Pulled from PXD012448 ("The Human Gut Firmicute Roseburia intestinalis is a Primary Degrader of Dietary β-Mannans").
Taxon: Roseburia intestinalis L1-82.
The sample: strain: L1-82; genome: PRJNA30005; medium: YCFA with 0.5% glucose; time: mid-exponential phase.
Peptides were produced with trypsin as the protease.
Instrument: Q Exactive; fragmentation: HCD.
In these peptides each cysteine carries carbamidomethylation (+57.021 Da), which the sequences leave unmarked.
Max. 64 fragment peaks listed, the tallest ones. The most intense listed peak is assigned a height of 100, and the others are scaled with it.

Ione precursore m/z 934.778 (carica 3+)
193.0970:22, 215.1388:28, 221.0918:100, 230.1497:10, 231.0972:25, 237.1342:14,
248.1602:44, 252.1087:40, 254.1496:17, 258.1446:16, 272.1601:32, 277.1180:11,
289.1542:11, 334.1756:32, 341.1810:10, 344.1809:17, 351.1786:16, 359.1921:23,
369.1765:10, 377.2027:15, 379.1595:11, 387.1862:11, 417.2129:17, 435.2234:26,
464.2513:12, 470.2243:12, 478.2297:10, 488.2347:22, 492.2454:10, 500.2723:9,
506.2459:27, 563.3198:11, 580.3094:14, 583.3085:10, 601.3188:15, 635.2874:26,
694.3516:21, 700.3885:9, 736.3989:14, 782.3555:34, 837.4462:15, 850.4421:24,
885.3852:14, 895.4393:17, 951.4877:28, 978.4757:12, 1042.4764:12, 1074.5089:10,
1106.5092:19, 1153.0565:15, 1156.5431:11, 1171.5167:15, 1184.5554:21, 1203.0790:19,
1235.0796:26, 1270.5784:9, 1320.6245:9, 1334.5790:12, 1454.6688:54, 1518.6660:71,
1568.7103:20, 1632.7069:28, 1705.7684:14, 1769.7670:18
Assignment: YGITGVTEIVHNPSYEM(ox)LFEEETK 0.99
Modifications: oxidation on M17
Molecular formula: C125H188N28O43S
Intensity explained: 79%
Bond coverage: 17 of 23
Taxon: Roseburia intestinalis
Order not fixed by the main ion series: Y1-G2, T7-V10, P13-S14, T23-K24
Matched peaks:
b2 221.0918
y12 1518.6660
y12-CH4SO 1454.6688
y2 248.1602
internal-HN 252.1087
y6 782.3555
b3 334.1756
internal-GIT 272.1601
internal-IT 215.1388
y13 1632.7069
y4 506.2459
y21++ 1235.0796
y5 635.2874
b4 435.2234
internal-TE 231.0972
y3-H2O 359.1921
y4-H2O 488.2347
a2 193.0970
y20++ 1184.5554
y13-CH4SO 1568.7103
y21-CH4SO++ 1203.0790
y18++ 1106.5092
y14 1769.7670
y7 895.4393
internal-TEI 344.1809
b4-H2O 417.2129
internal-GIT-H2O 254.1496
internal-TGV 258.1446
internal-VHN 351.1786
y3 377.2027
y9 1171.5167
y14++ 885.3852
internal-VH 237.1342
y14-CH4SO 1705.7684
y8 1042.4764
y8-CH4SO 978.4757
a5 464.2513
y10 1334.5790
internal-GVTE 387.1862
internal-FE 277.1180
y18-CH4SO++ 1074.5089
y2-H2O 230.1497
b5 492.2454
y10-CH4SO 1270.5784